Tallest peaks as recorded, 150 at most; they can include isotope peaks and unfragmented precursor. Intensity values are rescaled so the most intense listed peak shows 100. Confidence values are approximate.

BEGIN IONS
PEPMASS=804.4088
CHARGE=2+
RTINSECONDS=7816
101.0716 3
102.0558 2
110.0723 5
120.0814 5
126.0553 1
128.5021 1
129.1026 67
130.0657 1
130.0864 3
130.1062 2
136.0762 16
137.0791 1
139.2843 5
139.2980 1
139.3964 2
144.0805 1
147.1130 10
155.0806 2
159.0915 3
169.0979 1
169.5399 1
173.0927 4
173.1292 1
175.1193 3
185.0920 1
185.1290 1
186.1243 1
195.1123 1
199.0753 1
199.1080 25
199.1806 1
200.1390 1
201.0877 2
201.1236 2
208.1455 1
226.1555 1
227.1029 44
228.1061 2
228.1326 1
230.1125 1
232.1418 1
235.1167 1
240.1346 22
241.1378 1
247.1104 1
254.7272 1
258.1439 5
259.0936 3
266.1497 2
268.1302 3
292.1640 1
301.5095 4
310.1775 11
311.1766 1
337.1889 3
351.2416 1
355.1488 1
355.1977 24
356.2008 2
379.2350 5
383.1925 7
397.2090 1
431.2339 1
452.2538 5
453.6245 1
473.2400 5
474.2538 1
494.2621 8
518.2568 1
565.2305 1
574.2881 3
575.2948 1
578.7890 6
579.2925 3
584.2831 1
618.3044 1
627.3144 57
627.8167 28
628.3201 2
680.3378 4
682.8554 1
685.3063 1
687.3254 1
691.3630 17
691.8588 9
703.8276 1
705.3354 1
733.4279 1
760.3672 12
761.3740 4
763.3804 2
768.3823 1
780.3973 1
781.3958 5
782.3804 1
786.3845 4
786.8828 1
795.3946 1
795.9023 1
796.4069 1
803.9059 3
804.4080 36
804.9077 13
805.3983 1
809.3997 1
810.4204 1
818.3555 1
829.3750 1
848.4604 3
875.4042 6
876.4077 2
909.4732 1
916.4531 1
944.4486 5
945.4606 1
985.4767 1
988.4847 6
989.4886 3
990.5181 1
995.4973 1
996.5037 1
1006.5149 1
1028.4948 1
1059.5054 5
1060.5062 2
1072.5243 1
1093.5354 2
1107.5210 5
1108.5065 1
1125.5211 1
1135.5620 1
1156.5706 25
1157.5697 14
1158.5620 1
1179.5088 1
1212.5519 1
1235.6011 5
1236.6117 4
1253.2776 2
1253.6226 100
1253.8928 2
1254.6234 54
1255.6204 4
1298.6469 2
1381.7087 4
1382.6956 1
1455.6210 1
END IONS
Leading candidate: PEKPPAIDWTYYK (99%)
Mods: none | Calculated mass: 1606.8031 Da | Precursor error: -0.1 ppm | Explained intensity: 84% | Bond coverage: 11 of 12 | Cleavage: one end was not made by the enzyme | Order not shown by the fragments: P1-E2
Fragment assignments: 102.0558: immonium E | 129.1026: y1-H2O | 130.0864: y1-NH3 | 130.1062: y1-H2O iso1 | 136.0762: immonium Y | 137.0791: immonium Y iso1 | 147.1130: y1 | 159.0915: immonium W | 169.0979: internal PA | 185.1290: internal AI | 195.1123: internal PP | 199.1080: a2 | 226.1555: internal KP | 227.1029: b2 | 228.1061: b2 iso1 | 240.1346: internal EK-H2O | 241.1378: internal EK-H2O iso1 | 258.1439: internal EK | 266.1497: internal PPA | 292.1640: y2-H2O | 310.1775: y2 | 337.1889: b3-H2O | 355.1977: b3 | 356.2008: b3 iso1 | 379.2350: internal PPAI | 397.2090: internal PAID | 452.2538: b4 | 473.2400: y3 | 494.2621: internal PPAID | 574.2881: y4 | 575.2948: y4 iso1 | 578.7890: y9++ | 579.2925: y9++ iso1 | 618.3044: y10-H2O++ | 627.3144: y10++ | 627.8167: y10++ iso1 | 628.3201: y10++ iso2 | 680.3378: internal PPAIDW | 682.8554: y11-NH3++ | 691.3630: y11++ | 691.8588: y11++ iso1 | 733.4279: b7 | 760.3672: y5 | 761.3740: y5 iso1 | 795.9023: precursor-NH3++ | 796.4069: precursor-NH3++ iso1 | 804.4080: precursor++ | 804.9077: precursor++ iso1 | 848.4604: b8 | 875.4042: y6 | 876.4077: y6 iso1 | 988.4847: y7 | 989.4886: y7 iso1 | 1059.5054: y8 | 1060.5062: y8 iso1 | 1156.5706: y9 | 1157.5697: y9 iso1 | 1235.6011: y10-H2O | 1236.6117: y10-H2O iso1 | 1253.6226: y10 | 1254.6234: y10 iso1 | 1255.6204: y10 iso2 | 1298.6469: b11 | 1381.7087: y11

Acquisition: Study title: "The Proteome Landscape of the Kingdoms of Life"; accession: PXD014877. Conditions of this sample: organism: Gallus gallus; fraction: high-pH fraction 7. The digesting enzyme was trypsin. MS2 spectra: HCD, acquired on Q Exactive.